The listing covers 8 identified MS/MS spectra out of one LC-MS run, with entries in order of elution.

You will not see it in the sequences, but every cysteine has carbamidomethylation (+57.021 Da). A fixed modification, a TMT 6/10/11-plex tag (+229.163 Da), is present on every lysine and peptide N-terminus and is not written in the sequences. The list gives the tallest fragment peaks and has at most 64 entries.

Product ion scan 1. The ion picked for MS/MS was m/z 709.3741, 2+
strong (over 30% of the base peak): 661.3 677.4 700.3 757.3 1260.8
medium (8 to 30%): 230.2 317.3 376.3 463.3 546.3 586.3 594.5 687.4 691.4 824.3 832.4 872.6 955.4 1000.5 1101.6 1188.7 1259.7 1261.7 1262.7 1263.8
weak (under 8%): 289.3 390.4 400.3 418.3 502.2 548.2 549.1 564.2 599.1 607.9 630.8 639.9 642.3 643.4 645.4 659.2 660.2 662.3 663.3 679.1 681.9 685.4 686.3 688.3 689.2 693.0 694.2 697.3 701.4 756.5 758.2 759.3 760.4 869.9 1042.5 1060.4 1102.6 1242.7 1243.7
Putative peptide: STQDYMSK
Match confidence: 99%
Cleavages seen: 7 of 7
Residues whose order the peaks leave open: none
Matched peaks: 289.3 (a1), 317.3 (b1), 376.3 (y1), 390.4 (a2), 400.3 (b2-H2O), 418.3 (b2), 463.3 (y2), 546.3 (b3), 594.5 (y3), 643.4 (b4-H2O), 661.3 (b4), 662.3 (b4 iso1), 700.3 (precursor-H2O^2), 757.3 (y4), 758.2 (y4 iso1), 824.3 (b5), 872.6 (y5), 955.4 (b6), 1000.5 (y6), 1042.5 (b7), 1101.6 (y7), 1102.6 (y7 iso1)

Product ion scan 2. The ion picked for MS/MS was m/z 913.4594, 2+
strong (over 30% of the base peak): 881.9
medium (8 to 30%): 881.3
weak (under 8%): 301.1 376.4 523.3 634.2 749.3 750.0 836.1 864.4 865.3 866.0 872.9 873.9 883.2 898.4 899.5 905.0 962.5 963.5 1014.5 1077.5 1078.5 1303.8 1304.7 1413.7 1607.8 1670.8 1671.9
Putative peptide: ALGYDDFYEM[Oxidation]K
Match confidence: 90%
Cleavages seen: 4 of 10
Residues whose order the peaks leave open: A1-D5, F7-E9
Matched peaks: 376.4 (y1), 523.3 (y2), 749.3 (b5), 864.4 (b6), 865.3 (b6 iso1), 1077.5 (y6)

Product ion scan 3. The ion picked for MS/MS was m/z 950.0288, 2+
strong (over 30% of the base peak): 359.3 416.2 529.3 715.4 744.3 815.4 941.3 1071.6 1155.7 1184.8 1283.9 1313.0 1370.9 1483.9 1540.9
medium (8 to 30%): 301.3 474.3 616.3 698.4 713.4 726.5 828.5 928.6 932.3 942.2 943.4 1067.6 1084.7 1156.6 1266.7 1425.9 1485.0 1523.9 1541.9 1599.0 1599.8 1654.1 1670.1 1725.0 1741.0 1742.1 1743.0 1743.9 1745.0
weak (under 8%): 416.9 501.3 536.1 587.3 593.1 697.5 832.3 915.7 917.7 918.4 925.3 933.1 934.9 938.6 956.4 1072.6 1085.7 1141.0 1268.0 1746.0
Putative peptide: ADLSQAQQIQLDLAR
Match confidence: 99%
Cleavages seen: 14 of 14
Residues whose order the peaks leave open: none
Matched peaks: 301.3 (b1), 359.3 (y3), 416.2 (b2), 474.3 (y4), 501.3 (a3), 529.3 (b3), 587.3 (y5), 616.3 (b4), 697.5 (y6-H2O), 698.4 (y6-NH3), 715.4 (y6), 726.5 (b5-H2O), 744.3 (b5), 815.4 (b6), 828.5 (y7), 915.7 (a7), 938.6 (y8-H2O), 941.3 (precursor-H2O^2), 943.4 (b7), 956.4 (y8), 1067.6 (y9-NH3), 1071.6 (b8), 1072.6 (b8 iso1), 1084.7 (y9), 1085.7 (y9 iso1), 1155.7 (y10), 1156.6 (y10 iso1), 1184.8 (b9), 1266.7 (y11-NH3), 1283.9 (y11), 1313.0 (b10), 1370.9 (y12), 1425.9 (b11), 1483.9 (y13), 1485.0 (y13 iso1), 1523.9 (b12-NH3), 1540.9 (b12), 1541.9 (b12 iso1), 1599.0 (y14), 1654.1 (b13), 1725.0 (b14)

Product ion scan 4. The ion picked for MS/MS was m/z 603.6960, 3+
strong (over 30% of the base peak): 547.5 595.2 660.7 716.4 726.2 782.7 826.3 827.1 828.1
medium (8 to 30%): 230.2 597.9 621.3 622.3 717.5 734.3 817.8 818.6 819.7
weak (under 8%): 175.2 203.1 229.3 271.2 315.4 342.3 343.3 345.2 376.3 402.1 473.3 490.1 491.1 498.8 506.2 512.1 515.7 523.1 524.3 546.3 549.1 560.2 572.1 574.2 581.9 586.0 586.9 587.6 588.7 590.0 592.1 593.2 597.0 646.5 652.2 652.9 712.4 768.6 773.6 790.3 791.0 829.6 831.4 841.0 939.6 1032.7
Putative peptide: LYDKDLLMLAR
Match confidence: 99%
Cleavages seen: 9 of 10
Residues whose order the peaks leave open: none
Matched peaks: 175.2 (y1), 343.3 (b1), 506.2 (b2), 547.5 (b5^2), 595.2 (y8^2), 597.9 (precursor-H2O^3), 621.3 (b3), 622.3 (b3 iso1), 660.7 (b7^2), 716.4 (y6), 717.5 (y6 iso1), 726.2 (b8^2), 734.3 (y10^2), 782.7 (b9^2), 817.8 (b10^2), 831.4 (y7)

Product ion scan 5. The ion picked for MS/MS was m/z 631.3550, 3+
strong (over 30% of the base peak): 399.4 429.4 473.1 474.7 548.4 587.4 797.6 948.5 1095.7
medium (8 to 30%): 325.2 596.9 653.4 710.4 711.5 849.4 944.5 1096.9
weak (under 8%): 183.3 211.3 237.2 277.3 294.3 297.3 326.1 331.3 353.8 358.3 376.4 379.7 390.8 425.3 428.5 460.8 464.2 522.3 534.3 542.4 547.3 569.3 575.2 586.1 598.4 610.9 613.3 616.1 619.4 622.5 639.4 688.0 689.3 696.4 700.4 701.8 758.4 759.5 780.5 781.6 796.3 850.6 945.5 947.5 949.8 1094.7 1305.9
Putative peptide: TPFGGCVFPINPK
Match confidence: 99%
Cleavages seen: 8 of 12
Residues whose order the peaks leave open: P2-C6
Matched peaks: 237.2 (y2^2), 294.3 (y3^2), 331.3 (b1), 376.4 (y1), 399.4 (y5^2), 425.3 (b6^2), 473.1 (y6^2), 474.7 (b7^2), 522.3 (y7^2), 548.4 (b8^2), 587.4 (y3), 596.9 (b9^2), 653.4 (b10^2), 700.4 (y4), 710.4 (b11^2), 780.5 (y5-NH3), 781.6 (y5-NH3 iso1), 797.6 (y5), 849.4 (b6), 850.6 (b6 iso1), 944.5 (y6), 945.5 (y6 iso1), 948.5 (b7), 1095.7 (b8), 1305.9 (b10)

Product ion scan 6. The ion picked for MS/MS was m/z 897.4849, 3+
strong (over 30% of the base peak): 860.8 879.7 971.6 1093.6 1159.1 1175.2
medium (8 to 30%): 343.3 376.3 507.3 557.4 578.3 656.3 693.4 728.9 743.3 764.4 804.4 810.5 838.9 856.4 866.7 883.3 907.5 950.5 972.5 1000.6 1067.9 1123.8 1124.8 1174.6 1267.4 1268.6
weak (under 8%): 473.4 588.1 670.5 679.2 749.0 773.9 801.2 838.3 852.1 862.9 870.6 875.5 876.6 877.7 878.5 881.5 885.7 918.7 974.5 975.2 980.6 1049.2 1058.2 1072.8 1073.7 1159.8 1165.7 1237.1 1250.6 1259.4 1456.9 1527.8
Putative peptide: ITIGEIDTPAFETLRPCTASLR
Match confidence: 99%
Cleavages seen: 10 of 21
Residues whose order the peaks leave open: T2-I3, T8-E12, L14-R15, P16-A19, S20-R22
Matched peaks: 343.3 (b1), 557.4 (b3), 588.1 (y10^2), 693.4 (y18^3), 743.3 (b5), 804.4 (y7), 856.4 (b6), 860.8 (y15^2), 971.6 (b7), 972.5 (b7 iso1), 974.5 (y17^2), 1067.9 (y19^2), 1073.7 (y9), 1159.1 (b19^2), 1165.7 (y21-H2O^2), 1174.6 (y10 or y21^2)

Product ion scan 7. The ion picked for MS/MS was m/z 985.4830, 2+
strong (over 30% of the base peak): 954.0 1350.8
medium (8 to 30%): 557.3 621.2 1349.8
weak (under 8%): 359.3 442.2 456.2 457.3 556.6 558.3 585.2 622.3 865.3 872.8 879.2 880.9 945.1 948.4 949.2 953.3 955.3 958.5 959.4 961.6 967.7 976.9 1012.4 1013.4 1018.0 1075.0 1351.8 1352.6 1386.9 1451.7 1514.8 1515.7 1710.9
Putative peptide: EM[Oxidation]DPFFPFEEAPLR
Match confidence: 90%
Cleavages seen: 4 of 13
Residues whose order the peaks leave open: E1-D3, P4-F6, P7-E9, A11-R14
Matched peaks: 456.2 (y4), 457.3 (y4 iso1), 585.2 (y5), 621.2 (b3), 622.3 (b3 iso1), 958.5 (y8), 1349.8 (y11), 1514.8 (b10), 1515.7 (b10 iso1)

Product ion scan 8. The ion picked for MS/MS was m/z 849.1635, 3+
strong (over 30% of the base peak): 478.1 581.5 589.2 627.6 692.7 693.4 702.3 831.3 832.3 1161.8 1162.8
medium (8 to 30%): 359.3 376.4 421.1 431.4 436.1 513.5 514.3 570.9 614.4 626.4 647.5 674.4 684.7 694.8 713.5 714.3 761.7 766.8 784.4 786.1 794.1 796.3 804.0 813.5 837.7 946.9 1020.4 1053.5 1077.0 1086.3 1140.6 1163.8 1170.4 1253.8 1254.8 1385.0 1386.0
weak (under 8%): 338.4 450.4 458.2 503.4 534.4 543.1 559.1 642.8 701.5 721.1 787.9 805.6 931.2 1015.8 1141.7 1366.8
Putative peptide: VLTAVAGLADLMPLFADELK
Match confidence: 99%
Cleavages seen: 7 of 19
Residues whose order the peaks leave open: V1-A4, A6-L8, A9-D10, P13-L19
Matched peaks: 359.3 (y1-NH3), 376.4 (y1), 478.1 (b8^2), 570.9 (b10^2), 581.5 (y8^2), 614.4 (b4), 627.6 (b11^2), 693.4 (b12^2), 713.5 (b5), 766.8 (b6-H2O), 1020.4 (b18-H2O^2), 1077.0 (b19-H2O^2), 1161.8 (y8), 1253.8 (b11), 1254.8 (b11 iso1), 1385.0 (b12), 1386.0 (b12 iso1)

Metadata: The sample derives from Paratrimastix pyriformis. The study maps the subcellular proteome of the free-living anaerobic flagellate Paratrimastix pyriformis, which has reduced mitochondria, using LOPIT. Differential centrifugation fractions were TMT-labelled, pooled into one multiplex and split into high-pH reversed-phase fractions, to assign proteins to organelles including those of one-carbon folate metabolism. The sample: material: cells; tmt channels: differential centrifugation subcellular fractions (LOPIT). Protease: trypsin. Recorded with CID fragmentation (instrument: Orbitrap Fusion). The fragment scans are low resolution (about ±0.5 m/z).